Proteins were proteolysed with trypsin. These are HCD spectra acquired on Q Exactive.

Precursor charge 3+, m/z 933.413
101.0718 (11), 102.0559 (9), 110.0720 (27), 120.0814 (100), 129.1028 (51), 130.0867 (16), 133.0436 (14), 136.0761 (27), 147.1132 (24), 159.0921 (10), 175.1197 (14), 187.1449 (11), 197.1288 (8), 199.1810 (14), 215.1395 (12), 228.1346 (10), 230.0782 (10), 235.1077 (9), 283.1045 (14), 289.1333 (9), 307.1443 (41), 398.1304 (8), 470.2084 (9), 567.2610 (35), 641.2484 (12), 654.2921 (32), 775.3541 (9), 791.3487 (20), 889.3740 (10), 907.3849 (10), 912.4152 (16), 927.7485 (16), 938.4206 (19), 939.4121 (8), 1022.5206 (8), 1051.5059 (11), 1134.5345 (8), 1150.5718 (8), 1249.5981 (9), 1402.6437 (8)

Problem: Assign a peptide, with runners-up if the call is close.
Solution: EGNDKDFTLNDFGFM[+15.9949]IFHSPYC[+57.0215]K (0.99)

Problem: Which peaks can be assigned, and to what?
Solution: 120.0814 Imm-F | 129.1028 y(1)-H2O+ | 307.1443 y(2)+ | 567.2610 y(4)+ | 654.2921 y(5)+ | 136.0761 Imm-Y | 110.0720 Imm-H | 147.1132 y(1)+ | 791.3487 y(6)+ | 938.4206 y(7)+ | 130.0867 y(1)-NH3+ | 133.0436 Imm-C(cam) | 283.1045 b(3)-H2O+ | 215.1395 int TL | 641.2484 b(6)-H2O+ | 1051.5059 y(8)+ | 187.1449 int TL-CO | 228.1346 int LN | 907.3849 b(8)+ | 889.3740 b(8)-H2O+ | 230.0782 int ND | 289.1333 y(2)-H2O+ | 102.0559 a(1)+ | 775.3541 y(12)++ | 470.2084 y(3)+ | 398.1304 b(4)-H2O+ | 1402.6437 y(11)+ | 197.1288 int TL-H2O